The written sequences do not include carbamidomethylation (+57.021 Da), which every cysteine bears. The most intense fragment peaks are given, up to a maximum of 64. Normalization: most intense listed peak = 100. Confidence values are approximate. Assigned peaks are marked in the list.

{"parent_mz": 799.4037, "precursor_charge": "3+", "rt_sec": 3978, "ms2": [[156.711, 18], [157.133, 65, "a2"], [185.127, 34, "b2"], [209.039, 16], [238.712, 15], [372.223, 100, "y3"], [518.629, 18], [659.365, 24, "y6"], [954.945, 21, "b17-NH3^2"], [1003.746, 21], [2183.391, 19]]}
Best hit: AISEAQESVTK(gg)TTNYSTVPQK (toss-up, 60%)
Measured neutral mass: 2395.189 Da

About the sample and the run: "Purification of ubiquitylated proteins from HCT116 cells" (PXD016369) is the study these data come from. Organism(s): Homo sapiens. Experimental condition: strain: HCT116; material: cells; health: colon carcinoma; treatment: untreated; dose: 0 M; time: 0 min; extract: di-Gly peptide enrichment of TUBE-captured ubiquitylated proteins. Cleaved with trypsin. The spectra were recorded on Q Exactive.